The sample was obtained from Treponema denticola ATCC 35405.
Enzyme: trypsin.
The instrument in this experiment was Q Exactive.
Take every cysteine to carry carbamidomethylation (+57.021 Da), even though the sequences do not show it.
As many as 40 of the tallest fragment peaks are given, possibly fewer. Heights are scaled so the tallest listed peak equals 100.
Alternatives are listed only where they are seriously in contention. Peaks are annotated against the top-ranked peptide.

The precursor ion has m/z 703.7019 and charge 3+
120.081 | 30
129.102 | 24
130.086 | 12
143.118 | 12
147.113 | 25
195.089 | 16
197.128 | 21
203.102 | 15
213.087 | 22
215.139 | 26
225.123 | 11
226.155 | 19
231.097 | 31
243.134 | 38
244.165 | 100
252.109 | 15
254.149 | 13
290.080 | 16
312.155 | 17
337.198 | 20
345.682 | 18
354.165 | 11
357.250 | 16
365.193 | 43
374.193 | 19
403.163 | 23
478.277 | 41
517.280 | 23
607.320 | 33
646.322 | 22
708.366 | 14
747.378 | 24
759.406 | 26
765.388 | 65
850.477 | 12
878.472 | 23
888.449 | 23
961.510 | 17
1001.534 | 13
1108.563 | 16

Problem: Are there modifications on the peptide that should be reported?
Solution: Nope.

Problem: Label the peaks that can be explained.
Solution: 147.113 = y(1) +K | 244.165 = y(2) +P | 357.250 = y(3) +L | 517.280 = y(4) +C | 646.322 = y(5) +E | 759.406 = y(6) +L | 888.449 = y(7) +E | 1001.534 = y(8) +L | 195.089 = b(2) +HG | 252.109 = b(3) +G | 365.193 = b(4) +I | 478.277 = b(5) +L | 607.320 = b(6) +E | 708.366 = b(7) +T | 765.388 = b(8) +G | 878.472 = b(9) +I | 1108.563 = b(11) +TE | 129.102 = y(1)-H2O | 130.086 = y(1)-NH3 | 226.155 = y(2)-H2O | 345.682 = b(7)-H2O++ | 747.378 = b(8)-H2O | 374.193 = b(8)-H2O++ | 961.510 = b(10)-H2O | 337.198 = a(4) | 850.477 = a(9) | 197.128 = int. IT-H2O | 203.102 = int. ET-CO | 213.087 = int. ET-H2O | 215.139 = int. IT | 225.123 = int. LE-H2O | 231.097 = int. ET | 243.134 = int. LE | 290.080 = int. EC | 403.163 = int. LEC

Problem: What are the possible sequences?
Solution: HGGILETGITELELECLPK, 0.99

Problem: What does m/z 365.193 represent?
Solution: It is b(4) at m/z 365.193: the first 4 residues (HGGI), charge 1+.

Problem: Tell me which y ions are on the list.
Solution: y1, y2, y3, y4, y5, y6, y7 and y8.

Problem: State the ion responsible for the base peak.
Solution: The peak at m/z 244.165 is assigned to y(2), which represents the last 2 residues (PK), charge 1+.